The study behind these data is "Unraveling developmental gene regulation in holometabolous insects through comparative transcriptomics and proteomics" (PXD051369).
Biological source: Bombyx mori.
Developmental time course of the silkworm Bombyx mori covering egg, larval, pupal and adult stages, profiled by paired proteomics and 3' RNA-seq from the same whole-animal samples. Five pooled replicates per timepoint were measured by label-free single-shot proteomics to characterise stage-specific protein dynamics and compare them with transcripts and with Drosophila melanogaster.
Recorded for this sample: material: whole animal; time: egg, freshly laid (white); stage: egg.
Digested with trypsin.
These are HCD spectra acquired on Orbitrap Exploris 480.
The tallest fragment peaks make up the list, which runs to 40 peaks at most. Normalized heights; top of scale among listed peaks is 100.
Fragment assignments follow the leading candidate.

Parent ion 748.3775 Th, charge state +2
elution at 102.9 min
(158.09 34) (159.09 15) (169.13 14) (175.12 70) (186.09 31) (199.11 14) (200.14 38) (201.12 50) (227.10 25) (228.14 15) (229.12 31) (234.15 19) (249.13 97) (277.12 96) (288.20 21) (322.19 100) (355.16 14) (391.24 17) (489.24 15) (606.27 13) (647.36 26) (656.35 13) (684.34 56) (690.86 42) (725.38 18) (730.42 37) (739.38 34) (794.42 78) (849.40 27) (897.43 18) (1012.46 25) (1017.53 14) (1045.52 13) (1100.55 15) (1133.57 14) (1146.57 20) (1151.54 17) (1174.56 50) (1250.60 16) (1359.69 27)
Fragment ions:
322.19: y2
249.13: internal EF-CO
277.12: internal EF
794.42: y6
175.12: y1
1174.56: b10
201.12: a2
690.86: y11^2
739.38: precursor-H2O^2
158.09: y1-NH3
229.12: b2
849.40: b7
647.36: y5
1012.46: y8
1146.57: a10
897.43: y7
1151.54: y9-NH3
1250.60: y10-NH3
1017.53: a9
1045.52: b9
Proposed peptide: DIVRDCFPVEFR
Estimated probability: 99%
Alternatives: n/a
PTMs: none; Molecular formula: C67H102N18O19S; Matched intensity: 67%; Cleavages seen: 9 of 11; Measured neutral mass: 1494.740 Da